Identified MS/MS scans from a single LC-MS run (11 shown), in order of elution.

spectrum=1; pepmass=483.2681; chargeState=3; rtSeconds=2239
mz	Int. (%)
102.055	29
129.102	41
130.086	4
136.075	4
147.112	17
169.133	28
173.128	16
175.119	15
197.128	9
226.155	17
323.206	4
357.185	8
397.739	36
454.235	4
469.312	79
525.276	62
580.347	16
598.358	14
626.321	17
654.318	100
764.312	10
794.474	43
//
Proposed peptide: AREPAEPVEPPKK
Certainty: 99%
Elemental formula: C64H106N18O20; Calculated mass: 1446.7831 Da; Precursor error: -0.4 ppm; Backbone bonds with an ion: 7 of 12; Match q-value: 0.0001; Organism: Pseudomonas putida
Explained peaks: 102.055 is imm(E) | 129.102 is y1-H2O | 130.086 is y1-NH3 | 147.112 is y1 | 169.133 is int. PV-CO | 197.128 is int. PV | 226.155 is int. PK | 323.206 is int. PPK | 357.185 is b3 | 397.739 is y7++ | 454.235 is b4 | 469.312 is y4 | 525.276 is b5 | 580.347 is y5-H2O | 598.358 is y5 | 626.321 is a6 | 654.318 is b6 | 794.474 is y7

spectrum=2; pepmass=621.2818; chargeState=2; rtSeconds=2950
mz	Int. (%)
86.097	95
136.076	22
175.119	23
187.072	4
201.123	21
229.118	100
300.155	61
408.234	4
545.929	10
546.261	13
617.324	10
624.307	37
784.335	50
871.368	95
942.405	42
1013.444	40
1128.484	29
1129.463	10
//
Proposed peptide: IDAASC[Carbamidomethyl]GYQTR
Certainty: 99%
Elemental formula: C50H80N16O19S; Calculated mass: 1240.5506 Da; Precursor error: -1.3 ppm; Backbone bonds with an ion: 7 of 10; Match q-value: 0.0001; Organism: Pseudomonas putida
Explained peaks: 86.097 is imm(L/I) | 136.076 is imm(Y) | 175.119 is y1 | 187.072 is int. DA | 201.123 is a2 | 229.118 is b2 | 300.155 is b3 | 624.307 is y5 | 784.335 is y6 | 871.368 is y7 | 942.405 is y8 | 1013.444 is y9 | 1128.484 is y10

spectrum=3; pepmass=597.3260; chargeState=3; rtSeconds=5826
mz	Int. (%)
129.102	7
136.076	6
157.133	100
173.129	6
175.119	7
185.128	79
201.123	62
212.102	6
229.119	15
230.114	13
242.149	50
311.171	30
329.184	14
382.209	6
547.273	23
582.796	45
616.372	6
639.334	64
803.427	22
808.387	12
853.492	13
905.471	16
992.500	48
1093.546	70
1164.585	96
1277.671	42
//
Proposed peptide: LAGATVIATSSSDAKLER
Certainty: 99%
Elemental formula: C75H132N22O28; Calculated mass: 1788.9581 Da; Precursor error: -1.1 ppm; Backbone bonds with an ion: 9 of 17; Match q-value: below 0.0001; Organism: Pseudomonas putida
Explained peaks: 157.133 is a2 | 173.129 is int. TV-CO | 175.119 is y1 | 185.128 is b2 | 201.123 is int. TV | 212.102 is int. GAT-H2O | 230.114 is int. GAT | 242.149 is b3 | 329.184 is int. GATV | 547.273 is y10++ | 582.796 is y11++ | 616.372 is y5 | 639.334 is y12++ | 803.427 is y16++ | 905.471 is y8 | 992.500 is y9 | 1093.546 is y10 | 1164.585 is y11 | 1277.671 is y12

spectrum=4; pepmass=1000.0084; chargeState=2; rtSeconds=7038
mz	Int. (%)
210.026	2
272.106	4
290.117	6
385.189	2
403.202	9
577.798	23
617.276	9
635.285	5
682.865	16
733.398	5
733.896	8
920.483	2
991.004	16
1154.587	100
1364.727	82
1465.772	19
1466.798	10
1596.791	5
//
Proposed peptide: MASLMTPIPHTSAAQTVSR
Certainty: 90%
Elemental formula: C84H143N25O27S2; Calculated mass: 1998.0027 Da; Precursor error: -0.2 ppm; Backbone bonds with an ion: 6 of 18; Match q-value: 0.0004; Organism: Pseudomonas putida
Explained peaks: 272.106 is b3-H2O | 290.117 is b3 | 385.189 is b4-H2O | 403.202 is b4 | 577.798 is y11++ | 617.276 is b6-H2O | 635.285 is b6 | 682.865 is y13++ | 733.398 is y14++ | 733.896 is y14++ isotope | 920.483 is y9 | 991.004 is prec-H2O++ | 1154.587 is y11 | 1364.727 is y13 | 1465.772 is y14 | 1596.791 is y15

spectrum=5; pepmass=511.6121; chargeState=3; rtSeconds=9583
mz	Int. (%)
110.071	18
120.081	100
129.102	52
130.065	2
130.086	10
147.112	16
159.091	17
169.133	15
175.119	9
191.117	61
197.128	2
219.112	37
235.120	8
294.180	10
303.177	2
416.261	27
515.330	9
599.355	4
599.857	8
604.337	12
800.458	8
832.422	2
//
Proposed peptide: KLAAFEGDWVLQR
Certainty: 90%
Elemental formula: C71H109N19O19; Calculated mass: 1531.8147 Da; Precursor error: -0.2 ppm; Backbone bonds with an ion: 5 of 12; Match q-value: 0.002; Organism: Pseudomonas putida
Explained peaks: 120.081 is imm(F) | 159.091 is imm(W) | 175.119 is y1 | 303.177 is y2 | 416.261 is y3 | 515.330 is y4 | 832.422 is b8

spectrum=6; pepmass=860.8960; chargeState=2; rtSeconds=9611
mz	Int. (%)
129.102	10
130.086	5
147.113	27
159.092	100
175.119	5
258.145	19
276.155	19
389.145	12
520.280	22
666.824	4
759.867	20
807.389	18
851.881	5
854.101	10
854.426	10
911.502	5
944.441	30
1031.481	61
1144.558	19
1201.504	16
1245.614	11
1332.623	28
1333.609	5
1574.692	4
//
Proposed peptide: SDWSTLSHTADMLEK
Certainty: 99%
Elemental formula: C73H113N19O27S; Calculated mass: 1719.7774 Da; Precursor error: +0.0 ppm; Backbone bonds with an ion: 10 of 14; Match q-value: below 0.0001; Organism: Pseudomonas putida
Explained peaks: 129.102 is y1-H2O | 130.086 is y1-NH3 | 147.113 is y1 | 159.092 is imm(W) | 258.145 is y2-H2O | 276.155 is y2 | 389.145 is b3 | 520.280 is y4 | 666.824 is y12++ | 759.867 is y13++ | 807.389 is y7 | 851.881 is prec-H2O++ | 944.441 is y8 | 1031.481 is y9 | 1144.558 is y10 | 1201.504 is b11 | 1245.614 is y11 | 1332.623 is y12 | 1574.692 is b14

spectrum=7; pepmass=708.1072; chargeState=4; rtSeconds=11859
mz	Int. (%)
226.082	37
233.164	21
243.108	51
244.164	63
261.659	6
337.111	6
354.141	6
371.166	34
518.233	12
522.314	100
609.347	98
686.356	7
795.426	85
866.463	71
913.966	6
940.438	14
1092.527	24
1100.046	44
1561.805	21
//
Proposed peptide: NQQFISDAVAGHPELDLQAWSPLHR
Certainty: 90%
Elemental formula: C126H189N37O38; Calculated mass: 2828.3994 Da; Precursor error: +0.1 ppm; Backbone bonds with an ion: 10 of 24; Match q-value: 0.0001; Organism: Pseudomonas putida
Explained peaks: 226.082 is b2-NH3 | 243.108 is b2 | 261.659 is y4++ | 354.141 is b3-NH3 | 371.166 is b3 | 518.233 is b4 | 522.314 is y4 | 609.347 is y5 | 795.426 is y6 | 866.463 is y7 | 913.966 is y16++ | 1100.046 is y20++ | 1561.805 is y13

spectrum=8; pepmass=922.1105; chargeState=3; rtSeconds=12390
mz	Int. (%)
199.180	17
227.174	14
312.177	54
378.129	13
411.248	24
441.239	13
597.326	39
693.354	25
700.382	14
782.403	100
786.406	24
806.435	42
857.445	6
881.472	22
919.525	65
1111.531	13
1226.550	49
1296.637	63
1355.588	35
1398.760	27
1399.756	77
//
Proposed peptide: LLEAHELIFDDLEDDDVGQWVHR
Certainty: 99%
Elemental formula: C123H182N32O41; Calculated mass: 2763.3140 Da; Precursor error: -1.6 ppm; Backbone bonds with an ion: 13 of 22; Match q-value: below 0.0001; Organism: Pseudomonas putida
Explained peaks: 199.180 is a2 | 227.174 is b2 | 312.177 is y2 | 378.129 is int. FDD | 411.248 is y3 | 441.239 is y7++ | 597.326 is y4 | 693.354 is b6 | 782.403 is y6 | 806.435 is b7 | 881.472 is y7 | 919.525 is b8 | 1111.531 is y9 | 1226.550 is y10 | 1296.637 is b11 | 1355.588 is y11

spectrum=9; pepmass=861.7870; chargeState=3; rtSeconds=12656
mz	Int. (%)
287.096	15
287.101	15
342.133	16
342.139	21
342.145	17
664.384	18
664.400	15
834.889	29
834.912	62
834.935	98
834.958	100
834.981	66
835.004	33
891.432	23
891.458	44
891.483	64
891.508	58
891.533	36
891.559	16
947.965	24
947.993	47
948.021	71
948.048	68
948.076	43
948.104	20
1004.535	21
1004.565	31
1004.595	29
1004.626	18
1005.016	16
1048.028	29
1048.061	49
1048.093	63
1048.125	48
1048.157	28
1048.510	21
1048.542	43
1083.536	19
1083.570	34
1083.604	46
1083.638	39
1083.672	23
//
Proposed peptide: DGGGMASLLLPEDVEIRVPSTVTAR
Certainty: 90%
Elemental formula: C110H187N31O38S; Calculated mass: 2582.3374 Da; Precursor error: +0.7 ppm; Backbone bonds with an ion: 8 of 24; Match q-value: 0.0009; Organism: Pseudomonas putida
Explained peaks: 287.101 is b4 | 664.384 is y12++ | 834.958 is y15++ | 891.483 is y16++ | 948.021 is y17++ | 1004.565 is y18++ | 1048.093 is y19++ | 1083.604 is y20++

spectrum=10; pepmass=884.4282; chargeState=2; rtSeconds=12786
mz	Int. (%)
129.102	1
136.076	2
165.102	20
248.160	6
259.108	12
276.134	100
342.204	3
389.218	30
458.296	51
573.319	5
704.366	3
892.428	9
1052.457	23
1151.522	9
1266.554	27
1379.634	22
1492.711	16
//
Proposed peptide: FQIIDVC[Carbamidomethyl]GMMDPITK
Certainty: 99%
Elemental formula: C77H126N18O23S3; Calculated mass: 1766.8405 Da; Precursor error: +0.7 ppm; Backbone bonds with an ion: 10 of 14; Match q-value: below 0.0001; Organism: Pseudomonas putida
Explained peaks: 129.102 is y1-H2O | 248.160 is y2 | 259.108 is b2-NH3 | 276.134 is b2 | 342.204 is int. IID | 389.218 is b3 | 458.296 is y4 | 573.319 is y5 | 704.366 is y6 | 892.428 is y8 | 1052.457 is y9 | 1151.522 is y10 | 1266.554 is y11 | 1379.634 is y12 | 1492.711 is y13

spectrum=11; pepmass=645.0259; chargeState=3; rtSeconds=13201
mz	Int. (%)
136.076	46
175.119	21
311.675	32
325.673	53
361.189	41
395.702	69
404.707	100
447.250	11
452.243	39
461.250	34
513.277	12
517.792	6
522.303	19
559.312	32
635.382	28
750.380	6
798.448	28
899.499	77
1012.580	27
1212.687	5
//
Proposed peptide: GRALDHASLLTYLISFR
Certainty: 99%
Elemental formula: C88H141N25O24; Calculated mass: 1932.0581 Da; Precursor error: -1.2 ppm; Backbone bonds with an ion: 10 of 16; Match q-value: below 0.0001; Organism: Pseudomonas putida
Explained peaks: 136.076 is imm(Y) | 175.119 is y1 | 325.673 is b6++ | 361.189 is b7++ | 395.702 is b8-H2O++ | 404.707 is b8++ | 452.243 is b9-H2O++ | 461.250 is b9++ | 513.277 is b5 | 517.792 is b10++ | 522.303 is y4 | 559.312 is b11-H2O++ | 635.382 is y5 | 798.448 is y6 | 899.499 is y7 | 1012.580 is y8 | 1212.687 is y10

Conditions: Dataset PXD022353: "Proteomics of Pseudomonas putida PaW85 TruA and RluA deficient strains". The biological material was derived from Pseudomonas putida KT2440. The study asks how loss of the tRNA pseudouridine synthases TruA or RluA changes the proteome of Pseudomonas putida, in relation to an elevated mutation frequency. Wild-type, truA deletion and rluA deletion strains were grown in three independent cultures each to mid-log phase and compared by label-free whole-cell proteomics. Conditions of this sample: strain: PaW85 (KT2440 isogenic); material: whole cells; genotype: wild type; medium: M9 glucose + casamino acids; time: mid-log phase. The proteins were cleaved with trypsin. The experiment used LTQ Orbitrap XL as its mass spectrometer.